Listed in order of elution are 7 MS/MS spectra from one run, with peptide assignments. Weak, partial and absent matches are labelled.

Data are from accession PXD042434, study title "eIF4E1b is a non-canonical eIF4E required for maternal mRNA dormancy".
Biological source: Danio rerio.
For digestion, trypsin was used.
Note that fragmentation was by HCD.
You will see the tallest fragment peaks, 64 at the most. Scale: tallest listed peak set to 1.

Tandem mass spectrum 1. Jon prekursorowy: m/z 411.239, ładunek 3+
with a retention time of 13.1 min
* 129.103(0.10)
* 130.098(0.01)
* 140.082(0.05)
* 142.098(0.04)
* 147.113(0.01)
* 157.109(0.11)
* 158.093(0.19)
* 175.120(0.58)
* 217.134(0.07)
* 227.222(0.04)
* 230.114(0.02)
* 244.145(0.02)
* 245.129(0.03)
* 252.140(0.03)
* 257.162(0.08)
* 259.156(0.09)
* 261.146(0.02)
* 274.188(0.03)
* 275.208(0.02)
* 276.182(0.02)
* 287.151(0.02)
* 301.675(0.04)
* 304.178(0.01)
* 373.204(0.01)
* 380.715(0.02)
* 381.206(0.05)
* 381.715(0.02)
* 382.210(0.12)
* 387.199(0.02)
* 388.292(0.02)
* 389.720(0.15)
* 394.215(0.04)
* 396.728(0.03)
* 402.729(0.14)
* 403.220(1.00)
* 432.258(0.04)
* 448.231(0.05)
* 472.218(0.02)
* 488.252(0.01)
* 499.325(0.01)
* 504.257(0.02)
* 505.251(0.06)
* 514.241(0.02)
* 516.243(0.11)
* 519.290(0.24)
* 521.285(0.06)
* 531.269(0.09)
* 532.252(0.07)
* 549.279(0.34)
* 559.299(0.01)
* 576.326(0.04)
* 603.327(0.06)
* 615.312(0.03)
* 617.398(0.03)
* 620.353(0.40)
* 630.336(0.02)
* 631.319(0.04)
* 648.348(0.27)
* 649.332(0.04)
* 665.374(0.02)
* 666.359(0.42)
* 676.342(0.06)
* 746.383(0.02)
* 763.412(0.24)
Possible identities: no reliable match
Seems to contain ions of: RFSGTVR, charge 2, m/z 411.73; its peaks: y1 175.12, y2 274.19, b2 304.18, y4 432.26, b4 448.23, y5 519.29, b5 549.28, b6 648.35, y6 666.36

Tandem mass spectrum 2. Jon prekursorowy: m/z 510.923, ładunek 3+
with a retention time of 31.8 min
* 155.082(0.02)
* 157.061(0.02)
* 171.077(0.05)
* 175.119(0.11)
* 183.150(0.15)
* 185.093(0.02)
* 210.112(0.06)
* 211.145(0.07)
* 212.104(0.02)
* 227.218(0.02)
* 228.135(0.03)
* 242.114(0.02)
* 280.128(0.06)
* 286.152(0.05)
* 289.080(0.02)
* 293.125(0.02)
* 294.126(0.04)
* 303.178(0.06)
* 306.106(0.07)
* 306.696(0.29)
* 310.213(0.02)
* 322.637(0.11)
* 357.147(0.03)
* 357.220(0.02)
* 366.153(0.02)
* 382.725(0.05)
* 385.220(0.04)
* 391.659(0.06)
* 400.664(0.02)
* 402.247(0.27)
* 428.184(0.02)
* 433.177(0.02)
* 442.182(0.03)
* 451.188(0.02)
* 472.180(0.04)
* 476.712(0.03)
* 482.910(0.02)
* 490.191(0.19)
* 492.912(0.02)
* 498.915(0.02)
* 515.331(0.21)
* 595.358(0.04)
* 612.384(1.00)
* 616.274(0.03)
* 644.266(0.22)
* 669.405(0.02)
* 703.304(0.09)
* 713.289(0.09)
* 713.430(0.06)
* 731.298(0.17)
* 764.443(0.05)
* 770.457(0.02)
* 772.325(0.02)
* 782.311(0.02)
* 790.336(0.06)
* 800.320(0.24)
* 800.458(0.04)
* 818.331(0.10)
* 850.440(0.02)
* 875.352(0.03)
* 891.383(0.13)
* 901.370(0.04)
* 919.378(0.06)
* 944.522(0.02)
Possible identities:
  C[+45.9877]RPSPGSSTPIVQR [highly likely, 90%]
Protein: Caprin-2 (caprin2, Q5RJ80) | Species: Danio rerio
Peak identities:
* 155.082(0.02) <int. PG>
* 157.061(0.02) <?>
* 171.077(0.05) <?>
* 175.119(0.11) <y1>
* 183.150(0.15) <int. PI-CO>
* 185.093(0.02) <int. PS>
* 210.112(0.06) <?>
* 211.145(0.07) <int. PI>
* 212.104(0.02) <?>
* 227.218(0.02) <?>
* 228.135(0.03) <int. VQ>
* 242.114(0.02) <int. SPG>
* 280.128(0.06) <?>
* 286.152(0.05) <y2-NH3>
* 289.080(0.02) <b2-NH3>
* 293.125(0.02) <?>
* 294.126(0.04) <b5 2+>
* 303.178(0.06) <y2>
* 306.106(0.07) <b2>
* 306.696(0.29) <y5 2+>
* 310.213(0.02) <int. PIV>
* 322.637(0.11) <b6 2+>
* 357.147(0.03) <b7-H2O 2+>
* 357.220(0.02) <y6 2+>
* 366.153(0.02) <b7 2+>
* 382.725(0.05) <?>
* 385.220(0.04) <y3-NH3>
* 391.659(0.06) <?>
* 400.664(0.02) <b8-H2O 2+>
* 402.247(0.27) <y3>
* 428.184(0.02) <?>
* 433.177(0.02) <?>
* 442.182(0.03) <?>
* 451.188(0.02) <b9-H2O 2+>
* 472.180(0.04) <b4-H2O>
* 476.712(0.03) <?>
* 482.910(0.02) <?>
* 490.191(0.19) <b4>
* 492.912(0.02) <?>
* 498.915(0.02) <?>
* 515.331(0.21) <y4>
* 595.358(0.04) <y5-NH3>
* 612.384(1.00) <y5>
* 616.274(0.03) <a6>
* 644.266(0.22) <b6>
* 669.405(0.02) <?>
* 703.304(0.09) <a7>
* 713.289(0.09) <b7-H2O>
* 713.430(0.06) <y6>
* 731.298(0.17) <b7>
* 764.443(0.05) <?>
* 770.457(0.02) <?>
* 772.325(0.02) <?>
* 782.311(0.02) <?>
* 790.336(0.06) <a8>
* 800.320(0.24) <b8-H2O>
* 800.458(0.04) <y7>
* 818.331(0.10) <b8>
* 850.440(0.02) <?>
* 875.352(0.03) <?>
* 891.383(0.13) <a9>
* 901.370(0.04) <b9-H2O>
* 919.378(0.06) <b9>
* 944.522(0.02) <y9>

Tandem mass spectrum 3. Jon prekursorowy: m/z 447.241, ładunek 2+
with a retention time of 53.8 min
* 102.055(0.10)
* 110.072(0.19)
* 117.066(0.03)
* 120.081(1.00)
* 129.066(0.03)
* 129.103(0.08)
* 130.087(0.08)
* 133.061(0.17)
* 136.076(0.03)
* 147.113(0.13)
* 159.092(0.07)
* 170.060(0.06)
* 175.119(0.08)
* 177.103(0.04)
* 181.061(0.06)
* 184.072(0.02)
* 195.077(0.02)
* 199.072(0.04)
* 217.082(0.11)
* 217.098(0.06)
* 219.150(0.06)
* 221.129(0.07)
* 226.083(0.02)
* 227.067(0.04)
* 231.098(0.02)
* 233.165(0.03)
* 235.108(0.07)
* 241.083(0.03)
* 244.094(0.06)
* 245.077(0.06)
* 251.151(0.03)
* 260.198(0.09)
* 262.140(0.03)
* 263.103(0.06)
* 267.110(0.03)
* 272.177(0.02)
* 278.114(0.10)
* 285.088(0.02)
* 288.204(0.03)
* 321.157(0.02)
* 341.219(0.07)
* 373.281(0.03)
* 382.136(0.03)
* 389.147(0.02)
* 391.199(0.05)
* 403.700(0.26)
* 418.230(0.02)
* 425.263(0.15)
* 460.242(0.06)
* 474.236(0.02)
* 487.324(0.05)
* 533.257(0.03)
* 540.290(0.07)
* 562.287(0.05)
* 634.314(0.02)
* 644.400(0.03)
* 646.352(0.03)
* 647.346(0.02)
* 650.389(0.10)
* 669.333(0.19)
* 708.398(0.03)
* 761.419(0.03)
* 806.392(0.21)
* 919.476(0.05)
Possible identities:
  DQYNILK [highly likely, 90%]
PTMs: none | Elemental formula: C40H64N10O13 | Protein: General vesicular transport factor p115 (uso1, Q7ZW40) | Species: Danio rerio
Peak identities:
* 102.055(0.10) <?>
* 110.072(0.19) <?>
* 117.066(0.03) <?>
* 120.081(1.00) <?>
* 129.066(0.03) <?>
* 129.103(0.08) <y1-H2O>
* 130.087(0.08) <y1-NH3>
* 133.061(0.17) <?>
* 136.076(0.03) <immonium Y>
* 147.113(0.13) <y1>
* 159.092(0.07) <?>
* 170.060(0.06) <?>
* 175.119(0.08) <?>
* 177.103(0.04) <?>
* 181.061(0.06) <?>
* 184.072(0.02) <?>
* 195.077(0.02) <?>
* 199.072(0.04) <?>
* 217.082(0.11) <?>
* 217.098(0.06) <?>
* 219.150(0.06) <?>
* 221.129(0.07) <?>
* 226.083(0.02) <b2-H2O>
* 227.067(0.04) <b2-NH3>
* 231.098(0.02) <?>
* 233.165(0.03) <?>
* 235.108(0.07) <?>
* 241.083(0.03) <?>
* 244.094(0.06) <b2>
* 245.077(0.06) <?>
* 251.151(0.03) <?>
* 260.198(0.09) <y2>
* 262.140(0.03) <?>
* 263.103(0.06) <?>
* 267.110(0.03) <?>
* 272.177(0.02) <?>
* 278.114(0.10) <?>
* 285.088(0.02) <?>
* 288.204(0.03) <?>
* 321.157(0.02) <?>
* 341.219(0.07) <?>
* 373.281(0.03) <y3>
* 382.136(0.03) <?>
* 389.147(0.02) <b3-H2O>
* 391.199(0.05) <?>
* 403.700(0.26) <?>
* 418.230(0.02) <?>
* 425.263(0.15) <?>
* 460.242(0.06) <?>
* 474.236(0.02) <?>
* 487.324(0.05) <y4>
* 533.257(0.03) <?>
* 540.290(0.07) <?>
* 562.287(0.05) <?>
* 634.314(0.02) <?>
* 644.400(0.03) <?>
* 646.352(0.03) <?>
* 647.346(0.02) <?>
* 650.389(0.10) <y5>
* 669.333(0.19) <?>
* 708.398(0.03) <?>
* 761.419(0.03) <y6-NH3>
* 806.392(0.21) <?>
* 919.476(0.05) <?>

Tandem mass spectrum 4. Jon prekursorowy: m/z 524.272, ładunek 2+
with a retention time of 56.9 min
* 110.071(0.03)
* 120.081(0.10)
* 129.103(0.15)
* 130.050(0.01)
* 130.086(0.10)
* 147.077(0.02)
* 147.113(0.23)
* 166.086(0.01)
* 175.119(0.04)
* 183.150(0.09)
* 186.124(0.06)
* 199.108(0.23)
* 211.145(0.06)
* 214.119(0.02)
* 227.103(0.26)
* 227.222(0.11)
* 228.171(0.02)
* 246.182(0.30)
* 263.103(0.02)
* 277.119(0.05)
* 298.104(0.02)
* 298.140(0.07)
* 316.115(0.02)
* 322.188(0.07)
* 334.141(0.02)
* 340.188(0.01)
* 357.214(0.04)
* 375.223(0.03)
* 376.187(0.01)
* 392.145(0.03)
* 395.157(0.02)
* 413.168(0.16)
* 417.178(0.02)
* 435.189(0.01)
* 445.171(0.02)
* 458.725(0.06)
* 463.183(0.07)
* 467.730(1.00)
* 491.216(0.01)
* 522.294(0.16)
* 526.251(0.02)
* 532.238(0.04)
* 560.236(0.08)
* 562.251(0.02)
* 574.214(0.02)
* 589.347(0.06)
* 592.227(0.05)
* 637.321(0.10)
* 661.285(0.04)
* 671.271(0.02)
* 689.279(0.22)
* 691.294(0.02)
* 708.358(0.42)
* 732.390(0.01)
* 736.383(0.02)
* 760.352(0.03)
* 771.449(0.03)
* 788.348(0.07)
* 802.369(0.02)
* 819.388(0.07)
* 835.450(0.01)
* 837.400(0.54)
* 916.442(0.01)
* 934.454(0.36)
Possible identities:
  IPEADFEVK [almost certain, 99%]
PTMs: none | Elemental formula: C48H74N10O16 | Protein: AHNAK nucleoprotein (ahnak, F1QZ50) | Species: Danio rerio
Peak identities:
* 110.071(0.03) <?>
* 120.081(0.10) <immonium F>
* 129.103(0.15) <y1-H2O>
* 130.050(0.01) <?>
* 130.086(0.10) <y1-NH3>
* 147.077(0.02) <?>
* 147.113(0.23) <y1>
* 166.086(0.01) <?>
* 175.119(0.04) <?>
* 183.150(0.09) <a2>
* 186.124(0.06) <?>
* 199.108(0.23) <int. PE-CO>
* 211.145(0.06) <b2>
* 214.119(0.02) <?>
* 227.103(0.26) <int. PE>
* 227.222(0.11) <?>
* 228.171(0.02) <y2-H2O>
* 246.182(0.30) <y2>
* 263.103(0.02) <int. DF>
* 277.119(0.05) <int. FE>
* 298.104(0.02) <int. EAD-H2O>
* 298.140(0.07) <int. PEA>
* 316.115(0.02) <int. EAD>
* 322.188(0.07) <?>
* 334.141(0.02) <int. ADF>
* 340.188(0.01) <b3>
* 357.214(0.04) <y3-H2O>
* 375.223(0.03) <y3>
* 376.187(0.01) <int. FEV>
* 392.145(0.03) <int. DFE>
* 395.157(0.02) <?>
* 413.168(0.16) <int. PEAD>
* 417.178(0.02) <?>
* 435.189(0.01) <?>
* 445.171(0.02) <?>
* 458.725(0.06) <y8-H2O 2+>
* 463.183(0.07) <int. EADF>
* 467.730(1.00) <y8 2+>
* 491.216(0.01) <int. DFEV>
* 522.294(0.16) <y4>
* 526.251(0.02) <b5>
* 532.238(0.04) <?>
* 560.236(0.08) <int. PEADF>
* 562.251(0.02) <?>
* 574.214(0.02) <?>
* 589.347(0.06) <?>
* 592.227(0.05) <?>
* 637.321(0.10) <y5>
* 661.285(0.04) <?>
* 671.271(0.02) <?>
* 689.279(0.22) <int. PEADFE>
* 691.294(0.02) <?>
* 708.358(0.42) <y6>
* 732.390(0.01) <?>
* 736.383(0.02) <?>
* 760.352(0.03) <?>
* 771.449(0.03) <?>
* 788.348(0.07) <?>
* 802.369(0.02) <b7>
* 819.388(0.07) <y7-H2O>
* 835.450(0.01) <?>
* 837.400(0.54) <y7>
* 916.442(0.01) <y8-H2O>
* 934.454(0.36) <y8>

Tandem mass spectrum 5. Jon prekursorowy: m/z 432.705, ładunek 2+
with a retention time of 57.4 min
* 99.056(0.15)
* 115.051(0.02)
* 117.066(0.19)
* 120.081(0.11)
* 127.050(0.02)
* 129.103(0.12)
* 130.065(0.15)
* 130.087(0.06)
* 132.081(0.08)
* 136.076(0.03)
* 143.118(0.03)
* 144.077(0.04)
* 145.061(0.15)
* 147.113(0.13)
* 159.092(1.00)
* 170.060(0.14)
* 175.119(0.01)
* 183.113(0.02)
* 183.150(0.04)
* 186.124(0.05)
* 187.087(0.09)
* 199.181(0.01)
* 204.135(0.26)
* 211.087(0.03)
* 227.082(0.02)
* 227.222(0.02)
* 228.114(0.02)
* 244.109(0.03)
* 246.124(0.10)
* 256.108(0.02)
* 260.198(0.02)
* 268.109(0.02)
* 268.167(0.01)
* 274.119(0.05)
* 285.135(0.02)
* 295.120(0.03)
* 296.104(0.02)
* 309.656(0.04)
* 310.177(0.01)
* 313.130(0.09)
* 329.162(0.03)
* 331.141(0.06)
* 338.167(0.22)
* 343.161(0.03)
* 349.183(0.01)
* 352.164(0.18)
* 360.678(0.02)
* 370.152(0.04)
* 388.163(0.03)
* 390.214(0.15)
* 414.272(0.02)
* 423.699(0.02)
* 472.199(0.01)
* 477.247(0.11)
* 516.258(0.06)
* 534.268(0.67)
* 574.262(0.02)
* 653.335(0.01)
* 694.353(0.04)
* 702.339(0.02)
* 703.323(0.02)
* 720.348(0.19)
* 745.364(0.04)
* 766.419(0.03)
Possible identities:
  GSWGSWGK [almost certain, 99%]
PTMs: none | Elemental formula: C40H53N11O11 | Protein: Eukaryotic translation initiation factor 4 gamma 1a isoform X1 (eif4g1a, A0A8M3B020) | Species: Danio rerio
Peak identities:
* 99.056(0.15) <?>
* 115.051(0.02) <?>
* 117.066(0.19) <a2>
* 120.081(0.11) <?>
* 127.050(0.02) <b2-H2O>
* 129.103(0.12) <y1-H2O>
* 130.065(0.15) <?>
* 130.087(0.06) <y1-NH3>
* 132.081(0.08) <?>
* 136.076(0.03) <?>
* 143.118(0.03) <?>
* 144.077(0.04) <?>
* 145.061(0.15) <b2>
* 147.113(0.13) <y1>
* 159.092(1.00) <immonium W>
* 170.060(0.14) <?>
* 175.119(0.01) <?>
* 183.113(0.02) <?>
* 183.150(0.04) <?>
* 186.124(0.05) <y2-H2O>
* 187.087(0.09) <?>
* 199.181(0.01) <?>
* 204.135(0.26) <y2>
* 211.087(0.03) <?>
* 227.082(0.02) <?>
* 227.222(0.02) <?>
* 228.114(0.02) <?>
* 244.109(0.03) <int. WG>
* 246.124(0.10) <int. SW-CO>
* 256.108(0.02) <int. SW-H2O>
* 260.198(0.02) <?>
* 268.109(0.02) <?>
* 268.167(0.01) <?>
* 274.119(0.05) <int. SW>
* 285.135(0.02) <?>
* 295.120(0.03) <?>
* 296.104(0.02) <?>
* 309.656(0.04) <?>
* 310.177(0.01) <?>
* 313.130(0.09) <b3-H2O>
* 329.162(0.03) <?>
* 331.141(0.06) <b3>
* 338.167(0.22) <?>
* 343.161(0.03) <?>
* 349.183(0.01) <?>
* 352.164(0.18) <y6-NH3 2+>
* 360.678(0.02) <y6 2+>
* 370.152(0.04) <b4-H2O>
* 388.163(0.03) <b4>
* 390.214(0.15) <y3>
* 414.272(0.02) <?>
* 423.699(0.02) <precursor-H2O 2+>
* 472.199(0.01) <?>
* 477.247(0.11) <y4>
* 516.258(0.06) <y5-H2O>
* 534.268(0.67) <y5>
* 574.262(0.02) <?>
* 653.335(0.01) <?>
* 694.353(0.04) <?>
* 702.339(0.02) <y6-H2O>
* 703.323(0.02) <y6-NH3>
* 720.348(0.19) <y6>
* 745.364(0.04) <?>
* 766.419(0.03) <?>

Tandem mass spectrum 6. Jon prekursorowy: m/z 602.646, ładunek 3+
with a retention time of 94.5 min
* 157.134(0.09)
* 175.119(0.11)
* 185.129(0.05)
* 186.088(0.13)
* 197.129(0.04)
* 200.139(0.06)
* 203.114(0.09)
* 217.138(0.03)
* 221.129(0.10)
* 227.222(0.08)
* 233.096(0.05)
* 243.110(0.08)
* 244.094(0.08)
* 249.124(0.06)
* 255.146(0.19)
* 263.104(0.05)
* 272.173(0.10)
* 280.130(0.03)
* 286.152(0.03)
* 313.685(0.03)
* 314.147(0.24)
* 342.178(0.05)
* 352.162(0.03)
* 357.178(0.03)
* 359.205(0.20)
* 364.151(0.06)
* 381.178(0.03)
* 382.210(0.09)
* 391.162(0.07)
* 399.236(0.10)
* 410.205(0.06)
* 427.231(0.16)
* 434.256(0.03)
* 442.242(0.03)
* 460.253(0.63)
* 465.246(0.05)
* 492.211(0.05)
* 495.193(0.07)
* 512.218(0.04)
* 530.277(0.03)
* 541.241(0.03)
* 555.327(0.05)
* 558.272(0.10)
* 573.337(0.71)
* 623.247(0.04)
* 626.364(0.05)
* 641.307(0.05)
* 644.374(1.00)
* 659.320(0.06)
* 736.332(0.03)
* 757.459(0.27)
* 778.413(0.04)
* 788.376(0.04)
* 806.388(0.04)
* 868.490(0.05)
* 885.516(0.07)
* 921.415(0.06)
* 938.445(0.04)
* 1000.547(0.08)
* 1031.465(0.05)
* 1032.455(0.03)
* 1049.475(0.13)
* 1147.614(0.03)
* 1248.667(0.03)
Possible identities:
  AGGQIMTFDQLALTSPR [almost certain, 99%]
PTMs: none | Elemental formula: C78H128N22O25S | Protein: Ribosomal protein L18 (rpl18, Q6DGL0) | Species: Danio rerio
Peak identities:
* 157.134(0.09) <int. LA-CO>
* 175.119(0.11) <y1>
* 185.129(0.05) <int. LA>
* 186.088(0.13) <b3>
* 197.129(0.04) <?>
* 200.139(0.06) <?>
* 203.114(0.09) <?>
* 217.138(0.03) <?>
* 221.129(0.10) <int. TF-CO>
* 227.222(0.08) <?>
* 233.096(0.05) <int. MT>
* 243.110(0.08) <int. GGQ>
* 244.094(0.08) <int. DQ>
* 249.124(0.06) <int. TF>
* 255.146(0.19) <y2-NH3>
* 263.104(0.05) <int. FD>
* 272.173(0.10) <y2>
* 280.130(0.03) <?>
* 286.152(0.03) <a4>
* 313.685(0.03) <y6-H2O 2+>
* 314.147(0.24) <b4>
* 342.178(0.05) <y3-NH3>
* 352.162(0.03) <?>
* 357.178(0.03) <int. DQL>
* 359.205(0.20) <y3>
* 364.151(0.06) <int. TFD>
* 381.178(0.03) <?>
* 382.210(0.09) <?>
* 391.162(0.07) <int. FDQ>
* 399.236(0.10) <a5>
* 410.205(0.06) <b5-NH3>
* 427.231(0.16) <b5>
* 434.256(0.03) <y8-H2O 2+>
* 442.242(0.03) <y4-H2O>
* 460.253(0.63) <y4>
* 465.246(0.05) <?>
* 492.211(0.05) <int. TFDQ>
* 495.193(0.07) <int. MTFD>
* 512.218(0.04) <?>
* 530.277(0.03) <a6>
* 541.241(0.03) <b6-NH3>
* 555.327(0.05) <y5-H2O>
* 558.272(0.10) <b6>
* 573.337(0.71) <y5>
* 623.247(0.04) <?>
* 626.364(0.05) <y6-H2O>
* 641.307(0.05) <b7-H2O>
* 644.374(1.00) <y6>
* 659.320(0.06) <b7>
* 736.332(0.03) <?>
* 757.459(0.27) <y7>
* 778.413(0.04) <?>
* 788.376(0.04) <b8-H2O>
* 806.388(0.04) <b8>
* 868.490(0.05) <y8-NH3>
* 885.516(0.07) <y8>
* 921.415(0.06) <b9>
* 938.445(0.04) <?>
* 1000.547(0.08) <y9>
* 1031.465(0.05) <b10-H2O>
* 1032.455(0.03) <b10-NH3>
* 1049.475(0.13) <b10>
* 1147.614(0.03) <y10>
* 1248.667(0.03) <y11>

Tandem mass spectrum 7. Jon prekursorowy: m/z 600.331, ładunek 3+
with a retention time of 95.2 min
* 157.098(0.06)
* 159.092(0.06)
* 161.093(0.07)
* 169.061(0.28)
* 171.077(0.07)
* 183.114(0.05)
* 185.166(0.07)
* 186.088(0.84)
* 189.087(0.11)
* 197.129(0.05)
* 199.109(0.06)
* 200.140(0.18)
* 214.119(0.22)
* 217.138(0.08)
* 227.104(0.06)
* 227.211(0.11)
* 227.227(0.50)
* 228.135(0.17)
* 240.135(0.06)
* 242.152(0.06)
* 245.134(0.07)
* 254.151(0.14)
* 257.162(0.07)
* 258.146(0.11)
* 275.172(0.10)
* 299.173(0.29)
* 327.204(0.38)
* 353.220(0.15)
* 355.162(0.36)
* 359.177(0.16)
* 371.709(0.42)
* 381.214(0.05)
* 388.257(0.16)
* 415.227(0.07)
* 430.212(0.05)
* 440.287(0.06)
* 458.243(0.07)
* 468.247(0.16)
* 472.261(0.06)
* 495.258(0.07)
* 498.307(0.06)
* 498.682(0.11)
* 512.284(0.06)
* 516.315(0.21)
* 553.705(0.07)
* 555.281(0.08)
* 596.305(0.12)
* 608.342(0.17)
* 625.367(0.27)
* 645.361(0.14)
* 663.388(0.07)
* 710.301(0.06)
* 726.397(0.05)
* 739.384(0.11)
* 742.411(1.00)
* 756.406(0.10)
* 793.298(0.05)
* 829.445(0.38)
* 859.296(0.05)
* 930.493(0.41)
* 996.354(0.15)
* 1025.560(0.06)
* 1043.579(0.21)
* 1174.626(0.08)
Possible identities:
  ANIVNLMLTSPEQIQK [almost certain, 99%]
PTMs: none | Elemental formula: C78H135N21O25S | Protein: Exportin-2 (cse1l, Q7SZC2) | Species: Danio rerio
Peak identities:
* 157.098(0.06) <?>
* 159.092(0.06) <?>
* 161.093(0.07) <int. TS-CO>
* 169.061(0.28) <b2-NH3>
* 171.077(0.07) <int. TS-H2O>
* 183.114(0.05) <?>
* 185.166(0.07) <?>
* 186.088(0.84) <b2>
* 189.087(0.11) <int. TS>
* 197.129(0.05) <?>
* 199.109(0.06) <int. PE-CO>
* 200.140(0.18) <int. NI-CO>
* 214.119(0.22) <int. VN>
* 217.138(0.08) <int. LM-CO>
* 227.104(0.06) <int. PE>
* 227.211(0.11) <?>
* 227.227(0.50) <?>
* 228.135(0.17) <int. NI>
* 240.135(0.06) <?>
* 242.152(0.06) <int. QI>
* 245.134(0.07) <int. LM>
* 254.151(0.14) <?>
* 257.162(0.07) <y2-H2O>
* 258.146(0.11) <y2-NH3>
* 275.172(0.10) <y2>
* 299.173(0.29) <b3>
* 327.204(0.38) <int. NIV>
* 353.220(0.15) <?>
* 355.162(0.36) <int. PEQ>
* 359.177(0.16) <int. NLM>
* 371.709(0.42) <y6 2+>
* 381.214(0.05) <b4-NH3>
* 388.257(0.16) <y3>
* 415.227(0.07) <y7 2+>
* 430.212(0.05) <?>
* 440.287(0.06) <int. IVNL>
* 458.243(0.07) <int. VNLM>
* 468.247(0.16) <int. PEQI>
* 472.261(0.06) <int. NLML>
* 495.258(0.07) <b5-NH3>
* 498.307(0.06) <y4-H2O>
* 498.682(0.11) <?>
* 512.284(0.06) <b5>
* 516.315(0.21) <y4>
* 553.705(0.07) <?>
* 555.281(0.08) <?>
* 596.305(0.12) <int. PEQIQ>
* 608.342(0.17) <b6-NH3>
* 625.367(0.27) <b6>
* 645.361(0.14) <y5>
* 663.388(0.07) <?>
* 710.301(0.06) <?>
* 726.397(0.05) <?>
* 739.384(0.11) <b7-NH3>
* 742.411(1.00) <y6>
* 756.406(0.10) <b7>
* 793.298(0.05) <?>
* 829.445(0.38) <y7>
* 859.296(0.05) <?>
* 930.493(0.41) <y8>
* 996.354(0.15) <?>
* 1025.560(0.06) <y9-H2O>
* 1043.579(0.21) <y9>
* 1174.626(0.08) <y10>